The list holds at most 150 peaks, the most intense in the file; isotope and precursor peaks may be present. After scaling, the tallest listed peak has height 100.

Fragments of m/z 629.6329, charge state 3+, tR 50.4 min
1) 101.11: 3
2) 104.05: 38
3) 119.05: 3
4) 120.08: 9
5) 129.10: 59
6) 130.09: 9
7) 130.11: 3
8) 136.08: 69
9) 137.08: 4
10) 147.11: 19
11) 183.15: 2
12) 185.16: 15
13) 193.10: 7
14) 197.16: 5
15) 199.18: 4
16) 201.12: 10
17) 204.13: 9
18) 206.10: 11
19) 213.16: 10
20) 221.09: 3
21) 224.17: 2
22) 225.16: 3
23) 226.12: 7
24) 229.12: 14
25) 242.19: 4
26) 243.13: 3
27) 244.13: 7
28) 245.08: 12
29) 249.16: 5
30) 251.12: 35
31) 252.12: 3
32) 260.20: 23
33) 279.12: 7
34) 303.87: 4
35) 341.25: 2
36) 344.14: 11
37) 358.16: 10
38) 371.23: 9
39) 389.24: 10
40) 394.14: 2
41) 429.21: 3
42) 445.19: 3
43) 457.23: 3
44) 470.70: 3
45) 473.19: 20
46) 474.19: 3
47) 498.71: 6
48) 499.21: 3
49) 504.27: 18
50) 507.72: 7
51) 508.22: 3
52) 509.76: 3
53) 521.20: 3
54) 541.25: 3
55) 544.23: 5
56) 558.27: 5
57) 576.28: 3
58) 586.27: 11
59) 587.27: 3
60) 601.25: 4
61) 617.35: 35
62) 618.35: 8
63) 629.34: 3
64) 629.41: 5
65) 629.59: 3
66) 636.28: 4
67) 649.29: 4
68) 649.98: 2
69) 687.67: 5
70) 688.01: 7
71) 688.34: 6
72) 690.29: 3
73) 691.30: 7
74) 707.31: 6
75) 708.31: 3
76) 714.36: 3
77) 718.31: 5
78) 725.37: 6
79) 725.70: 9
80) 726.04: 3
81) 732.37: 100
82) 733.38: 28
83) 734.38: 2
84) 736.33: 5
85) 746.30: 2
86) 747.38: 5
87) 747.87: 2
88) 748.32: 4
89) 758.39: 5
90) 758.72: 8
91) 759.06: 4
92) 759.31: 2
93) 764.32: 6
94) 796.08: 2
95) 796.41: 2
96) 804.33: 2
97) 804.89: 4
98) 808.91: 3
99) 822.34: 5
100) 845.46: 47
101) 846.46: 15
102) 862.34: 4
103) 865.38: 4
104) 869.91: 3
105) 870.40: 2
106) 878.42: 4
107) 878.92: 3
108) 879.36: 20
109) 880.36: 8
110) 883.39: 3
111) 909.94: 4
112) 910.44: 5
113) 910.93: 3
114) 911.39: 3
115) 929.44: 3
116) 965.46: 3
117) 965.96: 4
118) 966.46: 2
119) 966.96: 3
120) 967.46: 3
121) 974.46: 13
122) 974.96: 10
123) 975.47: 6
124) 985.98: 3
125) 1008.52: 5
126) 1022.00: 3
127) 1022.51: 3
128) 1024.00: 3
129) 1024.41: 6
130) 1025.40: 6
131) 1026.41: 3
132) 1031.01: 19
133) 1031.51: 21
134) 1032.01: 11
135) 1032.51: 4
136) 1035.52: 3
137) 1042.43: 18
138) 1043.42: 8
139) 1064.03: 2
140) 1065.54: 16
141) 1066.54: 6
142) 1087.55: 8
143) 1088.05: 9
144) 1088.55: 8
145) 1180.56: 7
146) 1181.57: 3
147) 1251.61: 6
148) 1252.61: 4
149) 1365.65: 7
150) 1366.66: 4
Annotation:
147.11  y1
260.20  y2
389.24  y3
504.27  y4
617.35  y5
732.37  y6
845.46  y7
1008.52  y8
1065.54  y9
1180.56  y10
1251.61  y11
1365.65  y12
747.38  y13++
804.89  y14++
878.42  y15++
279.12  b2
394.14  b3
636.28  b5
707.31  b6
822.34  b7
879.36  b8
1042.43  b9
129.10  y1-H2O
130.09  y1-NH3
242.19  y2-H2O
371.23  y3-H2O
714.36  y6-H2O
869.91  y15-NH3++
690.29  b6-NH3
804.33  b7-H2O
862.34  b8-NH3
1024.41  b9-H2O
1025.40  b9-NH3
251.12  a2
193.10  int. GY-CO
201.12  int. ID-CO
221.09  int. GY
229.12  int. ID
243.13  int. EL
244.13  int. DK
245.08  int. DE
344.14  int. DLD
358.16  int. LDE
429.21  int. DKNA
457.23  int. IDLD
473.19  int. DLDE
101.11  imm. K
104.05  imm. M
120.08  imm. F
136.08  imm. Y
130.11  y1-H2O M+1
137.08  imm. Y M+1
252.12  a2 M+1
474.19  int. DLDE M+1
618.35  y5 M+1
708.31  b6 M+1
733.38  y6 M+1
734.38  y6 M+2
747.87  y13++ M+1
846.46  y7 M+1
878.92  y15++ M+1
880.36  b8 M+1
1026.41  b9-NH3 M+1
1043.42  b9 M+1
1066.54  y9 M+1
1181.57  y10 M+1
1252.61  y11 M+1
1366.66  y12 M+1
Proposed sequence: MFDKNADGYIDLDELK
Estimated confidence: 99%
Formula: C83H127N19O29S
Mass error: +0.0 ppm
Share of listed intensity explained: 67%
Cleavages seen: 15 of 15
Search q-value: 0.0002
Protein: Troponin C, slow skeletal and cardiac muscles (TNNC1, P63316)
Organism: Homo sapiens
Observed mass: 1885.877 Da

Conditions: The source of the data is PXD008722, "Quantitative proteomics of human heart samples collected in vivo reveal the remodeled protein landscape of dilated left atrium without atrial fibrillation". The biological source of the sample is Homo sapiens. Tissue homogenized, TCA precipitated, reduced/alkylated, Lys-C/trypsin in-solution digest, C18 SepPak desalting, high-pH reversed-phase prefractionation into 12 fractions; nano-LC C18 1 h gradient, Q Exactive HF, positive ESI, data-dependent Top12 HCD. The sample: material: right atrium biopsy; clinical group: mitral valve regurgitation; fraction: 12. Digestion: trypsin. The data were collected using HCD fragmentation.